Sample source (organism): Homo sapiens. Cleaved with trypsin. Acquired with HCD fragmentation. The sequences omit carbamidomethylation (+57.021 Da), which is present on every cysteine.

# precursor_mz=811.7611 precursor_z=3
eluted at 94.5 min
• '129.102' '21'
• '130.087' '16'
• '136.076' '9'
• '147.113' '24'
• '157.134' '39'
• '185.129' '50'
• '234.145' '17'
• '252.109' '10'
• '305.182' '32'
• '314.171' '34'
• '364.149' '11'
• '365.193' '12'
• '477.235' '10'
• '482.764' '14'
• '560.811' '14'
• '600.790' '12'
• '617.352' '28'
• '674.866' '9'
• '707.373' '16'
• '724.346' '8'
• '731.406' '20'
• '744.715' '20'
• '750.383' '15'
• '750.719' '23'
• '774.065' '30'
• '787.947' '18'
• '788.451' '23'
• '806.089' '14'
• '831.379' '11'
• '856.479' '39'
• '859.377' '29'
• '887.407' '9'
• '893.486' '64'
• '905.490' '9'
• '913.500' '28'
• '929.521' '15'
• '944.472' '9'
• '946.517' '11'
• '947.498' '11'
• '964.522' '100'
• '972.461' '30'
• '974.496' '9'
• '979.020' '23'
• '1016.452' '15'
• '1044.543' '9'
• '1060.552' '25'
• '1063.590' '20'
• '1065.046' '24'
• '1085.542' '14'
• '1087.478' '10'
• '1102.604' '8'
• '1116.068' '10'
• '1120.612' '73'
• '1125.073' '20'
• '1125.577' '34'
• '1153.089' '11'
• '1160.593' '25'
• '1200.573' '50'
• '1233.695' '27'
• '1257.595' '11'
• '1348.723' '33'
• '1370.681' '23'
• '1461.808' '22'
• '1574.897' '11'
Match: IAEYMNHLIDIGVAGFRIDASK (toss-up); or IAEYMNHLIDIGVAGFRLDASK (toss-up)
The sequence fits with Ile and with Leu.
Measured neutral mass: 2432.261 Da
Assigned peaks (top candidate):
• '129.102' '21' <y1-H2O+>
• '130.087' '16' <y1-NH3+>
• '136.076' '9' <Y immonium>
• '147.113' '24' <y1+>
• '157.134' '39' <a2+>
• '185.129' '50' <b2+>
• '234.145' '17' <y2+>
• '252.109' '10' <internal NH>
• '305.182' '32' <y3+>
• '314.171' '34' <b3+>
• '364.149' '11' <internal AEY>
• '365.193' '12' <internal NHL>
• '477.235' '10' <b4+>
• '482.764' '14' <y9++>
• '560.811' '14' <y11++>
• '600.790' '12' <b10++>
• '617.352' '28' <y12++>
• '674.866' '9' <y13++>
• '707.373' '16' <y19+++>
• '724.346' '8' <?>
• '731.406' '20' <y14++>
• '744.715' '20' <?>
• '750.383' '15' <y20+++>
• '750.719' '23' <y20+++ isotope>
• '774.065' '30' <y21+++>
• '787.947' '18' <y15++>
• '788.451' '23' <y15++ isotope>
• '806.089' '14' <parent-NH3+++>
• '831.379' '11' <a7+>
• '856.479' '39' <y16++>
• '859.377' '29' <b7+>
• '887.407' '9' <?>
• '893.486' '64' <y8+>
• '905.490' '9' <?>
• '913.500' '28' <y17++>
• '929.521' '15' <?>
• '944.472' '9' <a8+>
• '946.517' '11' <y9-H2O+>
• '947.498' '11' <y9-NH3+>
• '964.522' '100' <y9+>
• '972.461' '30' <b8+>
• '974.496' '9' <?>
• '979.020' '23' <y18++>
• '1016.452' '15' <?>
• '1044.543' '9' <?>
• '1060.552' '25' <y19++>
• '1063.590' '20' <y10+>
• '1065.046' '24' <b19++>
• '1085.542' '14' <b9+>
• '1087.478' '10' <?>
• '1102.604' '8' <y11-H2O+>
• '1116.068' '10' <y20-H2O++>
• '1120.612' '73' <y11+>
• '1125.073' '20' <y20++>
• '1125.577' '34' <y20++ isotope>
• '1153.089' '11' <?>
• '1160.593' '25' <y21++>
• '1200.573' '50' <b10+>
• '1233.695' '27' <y12+>
• '1257.595' '11' <?>
• '1348.723' '33' <y13+>
• '1370.681' '23' <b12+>
• '1461.808' '22' <y14+>
• '1574.897' '11' <y15+>